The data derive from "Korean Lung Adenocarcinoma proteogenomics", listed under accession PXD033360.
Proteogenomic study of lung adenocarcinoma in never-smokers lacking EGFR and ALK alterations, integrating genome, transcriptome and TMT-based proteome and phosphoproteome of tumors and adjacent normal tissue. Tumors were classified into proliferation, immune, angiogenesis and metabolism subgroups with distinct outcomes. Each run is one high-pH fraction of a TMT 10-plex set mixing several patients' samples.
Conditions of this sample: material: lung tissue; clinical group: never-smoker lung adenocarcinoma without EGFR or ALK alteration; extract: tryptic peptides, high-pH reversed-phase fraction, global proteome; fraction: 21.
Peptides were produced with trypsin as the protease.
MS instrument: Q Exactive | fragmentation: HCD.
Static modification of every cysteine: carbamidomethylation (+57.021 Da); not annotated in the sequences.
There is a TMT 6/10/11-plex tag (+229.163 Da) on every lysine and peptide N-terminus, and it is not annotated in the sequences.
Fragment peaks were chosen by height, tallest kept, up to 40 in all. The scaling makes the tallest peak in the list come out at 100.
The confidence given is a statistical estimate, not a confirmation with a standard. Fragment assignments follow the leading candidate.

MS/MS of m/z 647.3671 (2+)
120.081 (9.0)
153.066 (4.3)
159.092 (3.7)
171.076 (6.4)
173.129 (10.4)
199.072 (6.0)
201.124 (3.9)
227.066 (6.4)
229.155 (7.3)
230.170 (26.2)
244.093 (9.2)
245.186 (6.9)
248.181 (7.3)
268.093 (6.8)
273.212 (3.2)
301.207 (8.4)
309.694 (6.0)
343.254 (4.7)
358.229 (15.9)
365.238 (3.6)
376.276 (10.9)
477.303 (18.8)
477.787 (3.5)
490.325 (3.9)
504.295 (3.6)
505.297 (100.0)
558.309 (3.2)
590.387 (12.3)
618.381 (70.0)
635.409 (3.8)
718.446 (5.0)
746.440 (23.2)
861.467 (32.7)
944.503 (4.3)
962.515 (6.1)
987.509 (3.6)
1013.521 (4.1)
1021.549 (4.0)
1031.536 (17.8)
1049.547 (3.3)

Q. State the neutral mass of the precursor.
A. Taking the proton mass 1.00728 off the m/z and then multiplying by 2 gives 1292.720 Da.

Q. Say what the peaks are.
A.
- y2, 245.186
- b1, 301.207
- b2, 358.229
- b3, 505.297
- b4, 618.381
- b5, 746.440
- b6, 861.467
- b7, 962.515
- b8, 1049.547
- b7-H2O, 944.503
- b8-H2O, 1031.536
- a1, 273.212
- a3, 477.303
- a4, 590.387
- a5, 718.446
- a8, 1021.549
- int(SL-CO), 173.129
- int(SL), 201.124
- int(QD), 244.093
- imm F, 120.081
- cleaved tag, 230.170

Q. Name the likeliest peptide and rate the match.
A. AGFIQDTSLI
Assignment confidence: near certain